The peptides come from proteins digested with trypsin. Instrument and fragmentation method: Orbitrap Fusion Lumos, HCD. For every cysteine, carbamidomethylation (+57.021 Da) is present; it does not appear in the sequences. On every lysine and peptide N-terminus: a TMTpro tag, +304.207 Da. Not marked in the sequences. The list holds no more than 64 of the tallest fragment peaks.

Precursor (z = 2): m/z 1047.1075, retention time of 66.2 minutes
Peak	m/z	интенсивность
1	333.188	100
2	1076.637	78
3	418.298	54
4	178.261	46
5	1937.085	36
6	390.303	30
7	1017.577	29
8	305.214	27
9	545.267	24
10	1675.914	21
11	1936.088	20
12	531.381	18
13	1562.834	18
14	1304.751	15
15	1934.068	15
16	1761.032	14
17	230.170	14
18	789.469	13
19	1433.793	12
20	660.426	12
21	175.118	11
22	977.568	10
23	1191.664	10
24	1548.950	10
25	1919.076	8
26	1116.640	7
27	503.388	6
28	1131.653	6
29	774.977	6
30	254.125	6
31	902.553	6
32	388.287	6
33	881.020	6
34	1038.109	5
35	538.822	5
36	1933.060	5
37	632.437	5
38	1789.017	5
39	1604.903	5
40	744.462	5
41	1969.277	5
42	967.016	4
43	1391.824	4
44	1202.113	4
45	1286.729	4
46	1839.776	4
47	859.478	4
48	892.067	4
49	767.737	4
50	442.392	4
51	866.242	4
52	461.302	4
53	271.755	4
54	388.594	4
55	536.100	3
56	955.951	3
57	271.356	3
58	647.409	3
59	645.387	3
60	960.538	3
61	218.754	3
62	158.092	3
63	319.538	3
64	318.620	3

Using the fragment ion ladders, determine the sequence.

The neutral mass of the precursor (m/z 1047.1075, 2+) is 2092.200 Da.

y ions read from the C-terminal end; the starting point is water plus a proton (19.018):
y1 175.118: +156.100 = R
y3 333.188: +158.070 = a gap that could be A + S, or G + T
y5 545.267: +212.079 = a gap that could be D + P
y6 977.568: +432.301 = K(+304.21)
y7 1076.637: +99.069 = V
y8 1191.664: +115.027 = D
y9 1304.751: +113.087 = L/I
y10 1433.793: +129.042 = E
y11 1562.834: +129.041 = E
y12 1675.914: +113.080 = L/I
Gap from the last y ion to MH+: 417.29 = L/I with the terminal +304.21

b series, N-terminal residue first, counted from a proton (1.007):
b1 418.298: +417.291 = L/I with the terminal +304.21
b2 531.381: +113.083 = L/I
b3 660.426: +129.045 = E
b4 789.469: +129.043 = E
b5 902.553: +113.084 = L/I
b6 1017.577: +115.024 = D
b7 1116.640: +99.063 = V
b8 1548.950: +432.310 = K(+304.21)
b10 1761.032: +212.082 = a gap that could be D + P
Final b -> MH+ less water: 314.17 = a gap (residues unknown)

Result: LLEELDVK{212.082}{158.070}R, incomplete where a mass is shown. Mass does not tell L from I, so L stands for either.

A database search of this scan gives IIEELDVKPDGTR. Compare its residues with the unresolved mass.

212.082 Da is PD, whose residues add up to 212.080.
158.070 Da is GT, whose residues add up to 158.069.
Total: 2092.203 Da calculated, 2092.200 Da from the precursor.

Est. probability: 99%
Fragment assignments: y3 = 333.188, y7 = 1076.637, b1 = 418.298, a1 = 390.303, b6 = 1017.577, cleaved tag = 305.214, y5 = 545.267, y12 = 1675.914, b2 = 531.381, y11 = 1562.834, y9 = 1304.751, b10 = 1761.032, b4 = 789.469, y10 = 1433.793, b3 = 660.426, y1 = 175.118, y6 = 977.568, y8 = 1191.664, b8 = 1548.950, b7 = 1116.640, a2 = 503.388, b8++ = 774.977, b5 = 902.553, b10++ = 881.020, precursor-H2O++ = 1038.109, y7++ = 538.822, a3 = 632.437, y9-H2O = 1286.729, internal-DVK = 647.409, internal-KPD = 645.387, y6-NH3 = 960.538, y1-NH3 = 158.092